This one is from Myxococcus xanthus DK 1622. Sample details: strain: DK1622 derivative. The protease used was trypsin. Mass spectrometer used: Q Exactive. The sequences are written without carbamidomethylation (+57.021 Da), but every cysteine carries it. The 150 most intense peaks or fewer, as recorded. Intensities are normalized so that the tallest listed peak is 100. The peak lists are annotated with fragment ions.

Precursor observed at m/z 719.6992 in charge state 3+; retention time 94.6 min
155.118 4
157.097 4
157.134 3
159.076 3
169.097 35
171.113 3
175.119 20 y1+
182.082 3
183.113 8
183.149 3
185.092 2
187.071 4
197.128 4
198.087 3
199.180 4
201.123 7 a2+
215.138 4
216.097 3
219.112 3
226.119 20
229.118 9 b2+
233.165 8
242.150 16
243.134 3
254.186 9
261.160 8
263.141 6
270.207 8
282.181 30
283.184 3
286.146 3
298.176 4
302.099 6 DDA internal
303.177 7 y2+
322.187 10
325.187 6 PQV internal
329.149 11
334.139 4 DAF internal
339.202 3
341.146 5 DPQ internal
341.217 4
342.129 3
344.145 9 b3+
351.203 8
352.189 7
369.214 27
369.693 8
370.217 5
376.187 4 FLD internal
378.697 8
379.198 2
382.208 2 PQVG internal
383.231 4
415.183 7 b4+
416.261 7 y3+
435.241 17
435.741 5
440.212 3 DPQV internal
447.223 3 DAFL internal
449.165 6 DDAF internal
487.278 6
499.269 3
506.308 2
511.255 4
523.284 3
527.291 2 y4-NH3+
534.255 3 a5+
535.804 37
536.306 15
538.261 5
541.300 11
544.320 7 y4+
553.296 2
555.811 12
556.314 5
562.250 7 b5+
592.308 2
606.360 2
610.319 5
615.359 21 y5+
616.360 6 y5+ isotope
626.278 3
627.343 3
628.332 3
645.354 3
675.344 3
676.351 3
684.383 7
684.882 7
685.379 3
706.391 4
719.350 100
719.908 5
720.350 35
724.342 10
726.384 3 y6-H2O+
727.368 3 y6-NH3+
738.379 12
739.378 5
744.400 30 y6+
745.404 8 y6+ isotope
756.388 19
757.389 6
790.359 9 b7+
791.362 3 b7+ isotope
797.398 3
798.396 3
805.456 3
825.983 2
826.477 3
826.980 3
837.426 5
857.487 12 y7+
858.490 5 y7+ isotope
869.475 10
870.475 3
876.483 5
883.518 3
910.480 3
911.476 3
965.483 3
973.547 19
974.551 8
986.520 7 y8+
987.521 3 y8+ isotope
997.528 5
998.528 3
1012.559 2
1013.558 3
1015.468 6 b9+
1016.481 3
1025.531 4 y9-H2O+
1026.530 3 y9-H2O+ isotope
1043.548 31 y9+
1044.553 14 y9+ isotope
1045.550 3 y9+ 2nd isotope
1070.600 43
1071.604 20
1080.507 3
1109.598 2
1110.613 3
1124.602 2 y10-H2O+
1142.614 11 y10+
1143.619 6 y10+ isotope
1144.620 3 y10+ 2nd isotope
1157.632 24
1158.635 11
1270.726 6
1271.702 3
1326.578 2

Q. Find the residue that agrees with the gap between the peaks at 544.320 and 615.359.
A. They sit 71.039 apart, and that matches alanine (A) (residue mass 71.037).

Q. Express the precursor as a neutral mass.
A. 2156.076 Da, where the mass equals 3 times (m/z − 1.00728).

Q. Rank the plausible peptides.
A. LDDAFLDPQVGEIEAQLQR
Probability correct: 0.99

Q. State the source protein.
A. Uncharacterized protein (MXAN_3723, Q1D615), residues 57 to 75.